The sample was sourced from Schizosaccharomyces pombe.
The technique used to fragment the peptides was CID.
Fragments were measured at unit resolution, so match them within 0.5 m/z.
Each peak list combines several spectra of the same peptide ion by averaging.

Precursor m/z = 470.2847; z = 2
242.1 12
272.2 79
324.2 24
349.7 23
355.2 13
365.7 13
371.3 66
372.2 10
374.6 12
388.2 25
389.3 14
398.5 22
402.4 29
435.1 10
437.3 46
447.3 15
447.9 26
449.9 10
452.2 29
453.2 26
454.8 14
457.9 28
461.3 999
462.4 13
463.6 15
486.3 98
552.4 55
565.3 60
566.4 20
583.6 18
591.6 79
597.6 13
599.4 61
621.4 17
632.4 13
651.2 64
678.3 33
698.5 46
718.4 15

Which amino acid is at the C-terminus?
R, arginine.

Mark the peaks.
- y2+, 272.2
- b3-NH3+, 324.2
- y3+, 371.3
- y3+ isotope, 372.2
- b4-NH3+, 437.3
- prec-H2O++, 461.3
- y4+, 486.3
- b5-NH3+, 552.4
- y5+, 599.4
- y6+, 698.5

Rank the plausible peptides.
QIVLDVPR
Confidence: 99%
Other possibilities: nothing close

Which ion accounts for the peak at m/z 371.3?
At m/z 371.3: y3+, corresponding to the last 3 residues (VPR), charge 1+.